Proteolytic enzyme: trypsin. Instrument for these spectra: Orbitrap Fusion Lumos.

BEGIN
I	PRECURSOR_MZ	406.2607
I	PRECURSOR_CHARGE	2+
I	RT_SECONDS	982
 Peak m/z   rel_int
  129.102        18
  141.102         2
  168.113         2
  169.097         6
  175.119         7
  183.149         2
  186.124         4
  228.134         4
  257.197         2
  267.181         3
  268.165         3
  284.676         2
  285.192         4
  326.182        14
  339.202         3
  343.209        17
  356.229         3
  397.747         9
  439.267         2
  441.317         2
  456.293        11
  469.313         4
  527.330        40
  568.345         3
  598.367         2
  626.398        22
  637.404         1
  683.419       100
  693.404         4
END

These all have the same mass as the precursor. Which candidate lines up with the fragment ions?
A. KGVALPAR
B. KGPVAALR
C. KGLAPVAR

A, sequence KGVALPAR.

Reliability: confident
Matched peaks:
y(1) 175.119
y(3) 343.209
y(4) 456.293
y(5) 527.330
y(6) 626.398
y(7) 683.419
b(2) 186.124
b(3) 285.192
b(4) 356.229
b(5) 469.313
b(7) 637.404
y(3)-NH3 326.182
y(4)-NH3 439.267
b(2)-H2O 168.113
b(2)-NH3 169.097
b(3)-H2O 267.181
b(3)-NH3 268.165
b(4)-NH3 339.202
a(3) 257.197
a(5) 441.317
prec-NH3(2+) 397.747
int(GVA) 228.134